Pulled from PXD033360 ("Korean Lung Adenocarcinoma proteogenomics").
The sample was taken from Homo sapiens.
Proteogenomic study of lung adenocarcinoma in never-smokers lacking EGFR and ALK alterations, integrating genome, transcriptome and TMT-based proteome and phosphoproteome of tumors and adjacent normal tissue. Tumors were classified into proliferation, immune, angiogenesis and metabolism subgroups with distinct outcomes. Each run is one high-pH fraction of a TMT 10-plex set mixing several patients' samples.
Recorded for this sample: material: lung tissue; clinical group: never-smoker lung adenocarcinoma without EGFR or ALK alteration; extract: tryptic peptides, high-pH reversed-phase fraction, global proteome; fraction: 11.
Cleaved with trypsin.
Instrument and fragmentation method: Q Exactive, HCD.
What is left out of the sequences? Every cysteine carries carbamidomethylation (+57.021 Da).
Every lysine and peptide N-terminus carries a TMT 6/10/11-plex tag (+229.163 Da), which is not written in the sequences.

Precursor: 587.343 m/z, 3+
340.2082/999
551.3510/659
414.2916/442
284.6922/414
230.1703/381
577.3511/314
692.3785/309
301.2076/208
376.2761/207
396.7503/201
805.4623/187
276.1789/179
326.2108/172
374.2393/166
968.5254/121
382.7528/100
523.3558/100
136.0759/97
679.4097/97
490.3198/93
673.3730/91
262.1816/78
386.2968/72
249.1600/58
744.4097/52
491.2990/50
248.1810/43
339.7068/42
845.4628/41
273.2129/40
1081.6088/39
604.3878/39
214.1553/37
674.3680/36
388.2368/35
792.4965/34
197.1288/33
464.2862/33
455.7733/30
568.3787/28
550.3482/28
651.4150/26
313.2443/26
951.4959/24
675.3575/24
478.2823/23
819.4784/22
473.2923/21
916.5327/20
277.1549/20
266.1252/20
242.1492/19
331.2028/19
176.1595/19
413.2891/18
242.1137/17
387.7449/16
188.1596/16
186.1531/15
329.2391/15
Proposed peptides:
1. AIHQLYLDSNK 99%
Share of listed intensity explained: 76%; Backbone bonds with an ion: 10 of 10; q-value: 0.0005; From protein: Prolargin (PRELP, P51888); Residues: 243-253; Observed mass: 1759.007 Da; Residues the ladder does not order: none
Identified fragments: {"imm(Y)": 136.08, "QL-CO internal": 214.16, "whole tag": 230.17, "QL internal": 242.15, "LY-CO internal": 249.16, "HQ internal": 266.13, "a1": 273.21, "b3^2": 276.18, "LY internal": 277.15, "b1": 301.21, "b4-H2O^2": 331.20, "b4^2": 340.21, "y1": 376.28, "a2": 386.30, "b5-H2O^2": 387.74, "b5-NH3^2": 388.24, "b5^2": 396.75, "b2": 414.29, "y2-NH3": 473.29, "b6^2": 478.28, "y2": 490.32, "a3": 523.36, "b3": 551.35, "y3": 577.35, "a4": 651.42, "y4-H2O": 674.37, "y4-NH3": 675.36, "b4": 679.41, "y4": 692.38, "b5": 792.50, "y5": 805.46, "y6-NH3": 951.50, "y6": 968.53, "y7": 1081.61}